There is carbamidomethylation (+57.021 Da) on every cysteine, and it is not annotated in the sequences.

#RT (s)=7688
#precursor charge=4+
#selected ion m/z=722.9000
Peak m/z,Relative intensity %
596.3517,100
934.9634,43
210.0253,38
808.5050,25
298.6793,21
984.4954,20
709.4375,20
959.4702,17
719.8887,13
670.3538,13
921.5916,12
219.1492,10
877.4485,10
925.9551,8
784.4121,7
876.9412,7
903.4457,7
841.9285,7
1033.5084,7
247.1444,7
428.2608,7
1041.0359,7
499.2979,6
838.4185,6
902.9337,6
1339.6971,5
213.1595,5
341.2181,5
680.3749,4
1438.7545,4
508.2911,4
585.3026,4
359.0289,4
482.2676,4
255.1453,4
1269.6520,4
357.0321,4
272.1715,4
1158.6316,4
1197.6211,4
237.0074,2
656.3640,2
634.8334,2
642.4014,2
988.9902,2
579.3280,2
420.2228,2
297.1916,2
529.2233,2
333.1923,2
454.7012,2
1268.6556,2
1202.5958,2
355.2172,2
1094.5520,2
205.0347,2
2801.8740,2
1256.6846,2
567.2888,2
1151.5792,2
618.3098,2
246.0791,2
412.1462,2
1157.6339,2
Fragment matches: 272.1715 = y2 +PR, 428.2608 = y4 +GV, 499.2979 = y5 +A, 596.3517 = y6 +P, 298.6793 = y6++, 709.4375 = y7 +I, 355.2172 = y7++, 808.5050 = y8 +V, 921.5916 = y9 +I, 567.2888 = b6, 1197.6211 = b11, 1268.6556 = b12 +A, 634.8334 = b12++, 1339.6971 = b13 +A, 670.3538 = b13++, 1438.7545 = b14 +V, 719.8887 = b14++, 784.4121 = b15++ +E, 841.9285 = b16++ +N[Deamidated], 877.4485 = b17++ +A, 585.3026 = b17+++, 934.9634 = b18++ +D, 984.4954 = b19++ +V, 1041.0359 = b20++ +I, 255.1453 = y2-NH3, 482.2676 = y5-NH3, 579.3280 = y6-NH3, 925.9551 = b18-H2O++, 213.1595 = internal-VI
Peptide matches:
1. VTAHTGPKELYAAVEN[Deamidated]ADVIVIPAGVPR - 0.98
Calculated mass: 2887.5444 Da
Error: +9.2 ppm
Explained intensity: 68%
Species: Caenorhabditis elegans
Order taken from the database: V1-G6, P7-Y11, G25-V26, P27-R28

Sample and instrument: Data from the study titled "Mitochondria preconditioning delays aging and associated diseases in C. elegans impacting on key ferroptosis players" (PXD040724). Biological source: Caenorhabditis elegans. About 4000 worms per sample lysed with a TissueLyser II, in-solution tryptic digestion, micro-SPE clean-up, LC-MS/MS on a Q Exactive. Proteolysis: trypsin. Spectra were acquired on Q Exactive.